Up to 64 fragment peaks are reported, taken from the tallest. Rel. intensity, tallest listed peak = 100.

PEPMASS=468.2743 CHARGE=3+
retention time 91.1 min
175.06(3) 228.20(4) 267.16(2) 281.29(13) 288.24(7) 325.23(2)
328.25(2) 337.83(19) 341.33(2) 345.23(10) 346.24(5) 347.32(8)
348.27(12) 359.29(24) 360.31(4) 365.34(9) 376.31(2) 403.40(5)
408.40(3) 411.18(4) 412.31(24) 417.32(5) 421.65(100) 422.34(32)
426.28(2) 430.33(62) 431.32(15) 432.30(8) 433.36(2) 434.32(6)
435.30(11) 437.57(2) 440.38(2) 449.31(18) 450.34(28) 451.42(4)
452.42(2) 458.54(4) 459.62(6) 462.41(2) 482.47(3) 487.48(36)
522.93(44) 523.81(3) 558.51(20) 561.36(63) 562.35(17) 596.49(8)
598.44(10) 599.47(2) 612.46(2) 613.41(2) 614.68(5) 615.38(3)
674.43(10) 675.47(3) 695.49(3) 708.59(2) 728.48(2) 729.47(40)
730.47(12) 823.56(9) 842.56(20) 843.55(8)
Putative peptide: [TMT6plex]-ITPGMLMAALR
Reliability: confident
Elemental formula: C59[13C]4H112N15[15N]O15S2
Calculated monoisotopic mass: 1401.8039 Da
Error: -2.0 ppm
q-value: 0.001
Measured neutral mass: 1401.801 Da
Order taken from the database: I1-G4, L10-R11
Labelled peaks:
- 421.65: b6++
- 561.36: y5
- 430.33: y4
- 522.93: b8++
- 729.47: b5
- 487.48: b7++
- 412.31: y4-H2O
- 359.29: y3
- 558.51: b9++
- 842.56: b6
- 337.83: y6++
- 562.35: y5 iso1
- 431.32: y4 iso1
- 281.29: y5++
- 730.47: b5 iso1
- 598.44: b4
- 674.43: y6
- 365.34: b5++
- 843.55: b6 iso1
- 288.24: y2
- 403.40: y7++
- 360.31: y3 iso1
- 675.47: y6 iso1
- 599.47: b4 iso1

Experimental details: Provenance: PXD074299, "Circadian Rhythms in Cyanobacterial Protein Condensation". The sample under study is from Synechococcus elongatus PCC 7942 = FACHB-805. Pellet and supernatant proteins chloroform-methanol extracted, trypsin digested, TMT labelled and fractionated; nano C18 Reprosil column, 180 min ACN gradient, Orbitrap Fusion Lumos DDA top20 HCD. Protease used: trypsin. The instrument was Orbitrap Fusion Lumos, and the fragmentation method was CID. Fragment masses are of low resolution, good to about 0.5 m/z.